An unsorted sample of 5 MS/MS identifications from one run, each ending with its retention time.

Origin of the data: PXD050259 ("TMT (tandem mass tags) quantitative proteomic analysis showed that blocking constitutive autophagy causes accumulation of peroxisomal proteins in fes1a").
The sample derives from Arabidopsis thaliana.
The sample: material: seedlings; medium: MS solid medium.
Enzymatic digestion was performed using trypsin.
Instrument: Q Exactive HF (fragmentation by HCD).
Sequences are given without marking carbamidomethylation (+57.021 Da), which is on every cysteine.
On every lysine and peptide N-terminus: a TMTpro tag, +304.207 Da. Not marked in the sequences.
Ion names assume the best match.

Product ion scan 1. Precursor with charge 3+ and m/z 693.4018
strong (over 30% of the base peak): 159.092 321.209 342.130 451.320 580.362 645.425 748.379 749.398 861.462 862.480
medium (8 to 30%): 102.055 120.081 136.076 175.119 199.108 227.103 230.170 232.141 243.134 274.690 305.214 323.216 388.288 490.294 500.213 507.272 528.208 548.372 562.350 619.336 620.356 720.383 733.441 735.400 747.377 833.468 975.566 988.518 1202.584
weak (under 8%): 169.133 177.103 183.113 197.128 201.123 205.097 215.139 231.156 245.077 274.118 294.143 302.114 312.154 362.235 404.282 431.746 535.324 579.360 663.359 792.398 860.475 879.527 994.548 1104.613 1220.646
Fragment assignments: 451.320 [y1 +K] | 548.372 [y2 +P] | 274.690 [y2++] | 645.425 [y3 +P] | 323.216 [y3++] | 507.272 [b2 +SD] | 620.356 [b3 +I] | 749.398 [b4 +E] | 862.480 [b5 +I] | 975.566 [b6 +L] | 1104.613 [b7 +E] | 102.055 [immonium E] | 305.214 [tag ion]
Candidate: SDIEILEVTEPPK 99%
Likely also present: MVAELDEPVEQNFVR/3 at m/z 694.03, with 175.119 [y1] | 535.324 [b2] | 663.359 [y5] | 735.400 [b4] | 792.398 [y6] | 988.518 [y8]
RT: 75.2 min

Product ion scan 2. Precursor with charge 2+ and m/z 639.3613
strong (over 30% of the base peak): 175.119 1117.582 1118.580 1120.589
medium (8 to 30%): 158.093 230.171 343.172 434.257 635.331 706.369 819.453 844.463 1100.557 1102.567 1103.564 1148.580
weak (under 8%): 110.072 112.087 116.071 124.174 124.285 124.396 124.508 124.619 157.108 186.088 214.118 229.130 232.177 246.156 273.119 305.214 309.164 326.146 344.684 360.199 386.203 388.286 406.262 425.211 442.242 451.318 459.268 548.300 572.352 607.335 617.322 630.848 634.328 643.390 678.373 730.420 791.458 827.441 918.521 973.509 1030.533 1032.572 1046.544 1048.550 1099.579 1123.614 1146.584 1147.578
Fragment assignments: 175.119 [y1 +R] | 246.156 [y2 +A] | 360.199 [y3 +N] | 459.268 [y4 +V] | 572.352 [y5 +I] | 643.390 [y6 +A] | 730.420 [y7 +S] | 844.463 [y8 +N] | 434.257 [b1 +E] | 548.300 [b2 +N] | 635.331 [b3 +S] | 706.369 [b4 +A] | 819.453 [b5 +I] | 918.521 [b6 +V] | 1032.572 [b7 +N] | 157.108 [y1-H2O] | 158.093 [y1-NH3] | 229.130 [y2-NH3] | 343.172 [y3-NH3] | 442.242 [y4-NH3] | 827.441 [y8-NH3] | 617.322 [b3-H2O] | 406.262 [a1] | 607.335 [a3] | 678.373 [a4] | 791.458 [a5] | 630.848 [parent-NH3++] | 273.119 [int. NSA] | 386.203 [int. NSAI] | 112.087 [immonium R-NH3] | 305.214 [tag ion]
Candidate: ENSAIVNAR 99%
RT: 28.1 min

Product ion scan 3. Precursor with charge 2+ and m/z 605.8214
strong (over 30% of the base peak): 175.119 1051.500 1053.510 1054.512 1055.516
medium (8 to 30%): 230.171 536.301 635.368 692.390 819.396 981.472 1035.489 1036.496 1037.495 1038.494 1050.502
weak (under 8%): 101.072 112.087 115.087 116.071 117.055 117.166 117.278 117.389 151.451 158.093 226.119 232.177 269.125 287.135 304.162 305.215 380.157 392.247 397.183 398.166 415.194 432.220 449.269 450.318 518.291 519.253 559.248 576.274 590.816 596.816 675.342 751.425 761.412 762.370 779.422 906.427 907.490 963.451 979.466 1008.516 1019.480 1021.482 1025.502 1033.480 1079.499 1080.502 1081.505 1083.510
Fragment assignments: 175.119 [y1 +R] | 304.162 [y2 +E] | 432.220 [y3 +Q] | 519.253 [y4 +S] | 576.274 [y5 +G] | 675.342 [y6 +V] | 762.370 [y7 +S] | 819.396 [y8 +G] | 392.247 [b1 +S] | 449.269 [b2 +G] | 536.301 [b3 +S] | 635.368 [b4 +V] | 692.390 [b5 +G] | 779.422 [b6 +S] | 158.093 [y1-NH3] | 287.135 [y2-NH3] | 415.194 [y3-NH3] | 559.248 [y5-NH3] | 518.291 [b3-H2O] | 761.412 [b6-H2O] | 751.425 [a6] | 596.816 [parent-H2O++] | 101.072 [immonium Q] | 112.087 [immonium R-NH3] | 305.215 [tag ion]
Candidate: SGSVGSQER 99%
RT: 13.4 min

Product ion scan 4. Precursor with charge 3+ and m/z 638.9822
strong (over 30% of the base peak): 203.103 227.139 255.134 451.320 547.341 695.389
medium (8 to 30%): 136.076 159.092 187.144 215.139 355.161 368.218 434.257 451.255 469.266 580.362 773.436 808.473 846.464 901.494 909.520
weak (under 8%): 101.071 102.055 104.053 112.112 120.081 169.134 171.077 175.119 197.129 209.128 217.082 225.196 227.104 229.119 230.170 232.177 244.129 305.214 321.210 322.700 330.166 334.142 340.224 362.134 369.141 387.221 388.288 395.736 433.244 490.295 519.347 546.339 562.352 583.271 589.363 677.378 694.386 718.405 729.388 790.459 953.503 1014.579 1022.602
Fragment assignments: 203.103 [y2 +PS] | 334.142 [y3 +M] | 434.257 [b1 +E] | 547.341 [b2 +L] | 773.436 [b4 +PE] | 901.494 [b5 +Q] | 1014.579 [b6 +I] | 519.347 [a2] | 330.166 [int. IDT] | 355.161 [int. PEQ] | 583.271 [int. PEQID] | 101.071 [immonium Q] | 102.055 [immonium E] | 104.053 [immonium M] | 136.076 [immonium Y] | 305.214 [tag ion]
Candidate: ELPEQIDTSTYMPS 99%
RT: 73.9 min

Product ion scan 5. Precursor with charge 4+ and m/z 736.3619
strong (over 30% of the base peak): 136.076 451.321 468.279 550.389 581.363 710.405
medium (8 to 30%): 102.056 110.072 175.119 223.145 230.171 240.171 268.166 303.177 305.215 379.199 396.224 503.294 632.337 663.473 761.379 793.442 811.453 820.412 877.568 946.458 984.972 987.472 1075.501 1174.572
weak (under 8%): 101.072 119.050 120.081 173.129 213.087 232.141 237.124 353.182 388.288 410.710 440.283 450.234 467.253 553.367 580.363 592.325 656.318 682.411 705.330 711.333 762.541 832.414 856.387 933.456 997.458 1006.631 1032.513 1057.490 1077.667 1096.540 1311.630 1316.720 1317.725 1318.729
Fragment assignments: 175.119 [y1 +R] | 232.141 [y2 +G] | 303.177 [y3 +A] | 503.294 [y5 +SL] | 632.337 [y6 +E] | 761.379 [y7 +E] | 832.414 [y8 +A] | 946.458 [y9 +N] | 1075.501 [y10 +E] | 1174.572 [y11 +V] | 1311.630 [y12 +H] | 656.318 [y12++] | 856.387 [y16++] | 711.333 [y20+++] | 468.279 [b1 +Y] | 581.363 [b2 +I] | 710.405 [b3 +E] | 811.453 [b4 +T] | 1057.490 [y10-H2O] | 793.442 [b4-H2O] | 440.283 [a1] | 553.367 [a2] | 682.411 [a3] | 102.056 [immonium E] | 110.072 [immonium H] | 136.076 [immonium Y] | 305.215 [tag ion]
Candidate: YIETYGSLNNGDHVENAEESLAGR 90%
RT: 63.6 min